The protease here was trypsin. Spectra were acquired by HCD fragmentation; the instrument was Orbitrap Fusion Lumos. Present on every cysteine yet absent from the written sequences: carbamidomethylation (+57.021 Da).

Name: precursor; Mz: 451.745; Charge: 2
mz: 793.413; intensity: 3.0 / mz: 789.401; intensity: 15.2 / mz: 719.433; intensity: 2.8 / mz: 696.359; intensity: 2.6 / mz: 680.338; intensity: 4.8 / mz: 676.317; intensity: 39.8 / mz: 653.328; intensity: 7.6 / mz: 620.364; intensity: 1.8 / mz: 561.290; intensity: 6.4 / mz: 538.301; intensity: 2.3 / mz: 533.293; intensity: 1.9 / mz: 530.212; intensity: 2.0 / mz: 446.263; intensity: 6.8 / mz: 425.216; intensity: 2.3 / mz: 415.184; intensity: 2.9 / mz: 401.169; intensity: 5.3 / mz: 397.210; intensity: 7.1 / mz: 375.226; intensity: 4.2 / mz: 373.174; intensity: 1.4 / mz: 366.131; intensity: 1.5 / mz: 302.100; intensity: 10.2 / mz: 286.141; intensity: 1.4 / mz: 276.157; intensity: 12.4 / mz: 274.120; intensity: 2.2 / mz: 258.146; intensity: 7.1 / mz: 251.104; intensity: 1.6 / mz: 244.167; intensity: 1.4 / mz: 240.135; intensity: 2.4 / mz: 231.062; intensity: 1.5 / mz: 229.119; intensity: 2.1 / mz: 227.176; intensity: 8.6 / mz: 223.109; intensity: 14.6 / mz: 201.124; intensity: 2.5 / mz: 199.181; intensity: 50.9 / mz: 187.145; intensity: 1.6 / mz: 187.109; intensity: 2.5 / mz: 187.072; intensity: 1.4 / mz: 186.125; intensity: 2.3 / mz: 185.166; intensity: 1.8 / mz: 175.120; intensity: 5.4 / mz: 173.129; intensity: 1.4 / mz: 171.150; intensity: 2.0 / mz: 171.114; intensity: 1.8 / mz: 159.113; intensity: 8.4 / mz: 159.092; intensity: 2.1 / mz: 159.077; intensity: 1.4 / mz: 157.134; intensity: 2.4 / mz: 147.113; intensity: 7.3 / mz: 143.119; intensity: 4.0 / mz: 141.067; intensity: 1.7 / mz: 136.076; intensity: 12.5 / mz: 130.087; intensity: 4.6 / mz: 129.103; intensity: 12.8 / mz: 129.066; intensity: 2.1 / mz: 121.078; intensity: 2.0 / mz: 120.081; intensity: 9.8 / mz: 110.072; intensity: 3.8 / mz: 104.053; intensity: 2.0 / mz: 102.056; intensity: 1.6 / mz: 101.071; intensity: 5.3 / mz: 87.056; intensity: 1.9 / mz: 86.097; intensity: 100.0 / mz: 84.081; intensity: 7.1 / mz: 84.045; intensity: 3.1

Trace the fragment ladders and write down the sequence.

The precursor sits at m/z 451.745 with charge 2+, so the neutral mass is 901.475 Da.

Here is the y series, read from the C-terminus and starting from water plus a proton (19.018):
y1 147.113: +128.095 = K
y2 276.157: +129.044 = E
y3 375.226: +99.069 = V
y4 446.263: +71.037 = A
y5 561.290: +115.027 = D
y6 676.317: +115.027 = D
y7 789.401: +113.084 = L/I
What remains between the final y ion and the whole peptide (MH+)? 113.08 = L/I

Matched to LLDDAVEK, 901.476 Da calc. The ladders do not distinguish L from I.

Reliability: almost certain
Peak annotations: 147.11 y1, 276.16 y2, 375.23 y3, 446.26 y4, 561.29 y5, 676.32 y6, 789.40 y7, 227.18 b2, 129.10 y1-H2O, 130.09 y1-NH3, 258.15 y2-H2O, 199.18 a2, 143.12 internal AV-CO, 159.08 internal DA-CO, 171.11 internal AV, 187.07 internal DA, 201.12 internal LD-CO, 229.12 internal LD, 231.06 internal DD, 286.14 internal DAV, 302.10 internal DDA, 401.17 internal DDAV, 415.18 internal LDDA, 84.05 imm(E-H2O), 84.08 imm(K-NH3), 86.10 imm(L/I), 102.06 imm(E)